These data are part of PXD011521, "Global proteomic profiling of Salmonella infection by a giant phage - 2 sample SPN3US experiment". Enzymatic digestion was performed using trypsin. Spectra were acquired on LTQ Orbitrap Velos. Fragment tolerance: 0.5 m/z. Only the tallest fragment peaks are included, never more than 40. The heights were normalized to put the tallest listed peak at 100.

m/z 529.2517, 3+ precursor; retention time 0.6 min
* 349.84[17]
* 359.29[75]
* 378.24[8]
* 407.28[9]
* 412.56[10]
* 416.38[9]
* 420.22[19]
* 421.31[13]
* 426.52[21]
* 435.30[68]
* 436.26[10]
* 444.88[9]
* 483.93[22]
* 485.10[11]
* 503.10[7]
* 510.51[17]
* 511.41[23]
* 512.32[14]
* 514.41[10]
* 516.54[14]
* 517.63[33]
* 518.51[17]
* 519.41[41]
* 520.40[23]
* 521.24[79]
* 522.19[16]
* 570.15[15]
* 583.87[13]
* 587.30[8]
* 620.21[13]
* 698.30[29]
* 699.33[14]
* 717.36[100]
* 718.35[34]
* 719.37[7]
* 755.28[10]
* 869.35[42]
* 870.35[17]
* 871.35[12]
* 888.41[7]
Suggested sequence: KYDYQGNPVTGTDK (confidence 99%)
Matched intensity: 69%
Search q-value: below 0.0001
Precursor neutral mass: 1584.733 Da
Fragment ions:
mz,ion
349.84,b5^2+
359.29,y7^2+
378.24,b6^2+
407.28,b3 or y8-18^2+
416.38,y8^2+
420.22,y4
435.30,b7^2+
444.88,y9^2+
483.93,b8^2+
503.10,y5-18
521.24,y5
522.19,y5 isotope
570.15,b4
583.87,b10^2+
620.21,y6
698.30,b5
699.33,b5 isotope
717.36,y7
718.35,y7 isotope
755.28,b6
869.35,b7
870.35,b7 isotope
888.41,y9